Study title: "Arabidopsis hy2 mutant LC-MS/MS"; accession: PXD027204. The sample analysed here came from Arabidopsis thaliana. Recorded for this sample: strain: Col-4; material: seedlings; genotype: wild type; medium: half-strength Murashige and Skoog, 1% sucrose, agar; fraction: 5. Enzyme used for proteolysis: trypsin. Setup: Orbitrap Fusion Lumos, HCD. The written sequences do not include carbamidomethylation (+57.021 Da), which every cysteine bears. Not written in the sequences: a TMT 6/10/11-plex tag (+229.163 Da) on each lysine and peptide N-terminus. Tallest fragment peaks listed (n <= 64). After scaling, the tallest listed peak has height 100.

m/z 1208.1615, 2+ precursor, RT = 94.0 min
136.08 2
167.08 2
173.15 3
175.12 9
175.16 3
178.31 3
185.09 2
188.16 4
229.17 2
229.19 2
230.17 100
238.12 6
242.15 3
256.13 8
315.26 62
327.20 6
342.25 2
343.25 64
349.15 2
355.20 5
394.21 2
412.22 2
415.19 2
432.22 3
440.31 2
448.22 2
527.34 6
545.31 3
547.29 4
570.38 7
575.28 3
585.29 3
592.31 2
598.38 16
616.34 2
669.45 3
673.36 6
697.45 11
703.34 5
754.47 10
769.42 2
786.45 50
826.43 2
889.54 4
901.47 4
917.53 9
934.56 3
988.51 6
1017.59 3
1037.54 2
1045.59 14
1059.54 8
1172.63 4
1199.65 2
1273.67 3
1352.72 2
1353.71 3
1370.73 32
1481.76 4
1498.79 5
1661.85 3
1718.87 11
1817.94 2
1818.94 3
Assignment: IPSAVGYQPTLASDLGALQER (prob. 99%)
PTMs: only the fixed ones; Mass error: +3.2 ppm; Bonds covered: 19 of 20; Order taken from the database: Q19-E20
Matched peaks:
m/z 230.17: tag ion
m/z 343.25: b1
m/z 315.26: a1
m/z 786.45: y7
m/z 1370.73: y13
m/z 598.38: b4
m/z 1045.59: b8
m/z 697.45: b5
m/z 1718.87: y16
m/z 754.47: b6
m/z 175.12: y1
m/z 917.53: b7
m/z 256.13: internal-PSA
m/z 1059.54: y10
m/z 570.38: a4
m/z 527.34: b3
m/z 988.51: y9
m/z 673.36: y6
m/z 238.12: internal-PSA-H2O
m/z 355.20: internal-PSAV
m/z 1498.79: y14
m/z 889.54: a7
m/z 1481.76: y14-NH3
m/z 1172.63: y11
m/z 901.47: y8
m/z 1818.94: y17 isotope
m/z 1017.59: a8
m/z 669.45: a5
m/z 575.28: internal-PSAVGY
m/z 1353.71: y13-NH3
m/z 585.29: internal-PTLASD
m/z 1661.85: y15
m/z 242.15: internal-LQ
m/z 1273.67: y12
m/z 545.31: y4
m/z 432.22: y3
m/z 185.09: internal-PS
m/z 1817.94: y17
m/z 1352.72: y13-H2O
m/z 415.19: y3-NH3
m/z 136.08: Y immonium
m/z 1199.65: prec-NH3++
m/z 440.31: b2
m/z 412.22: internal-PSAVG
m/z 769.42: y7-NH3
m/z 167.08: internal-PS-H2O
m/z 616.34: y5
m/z 349.15: internal-GYQ
m/z 448.22: internal-VGYQ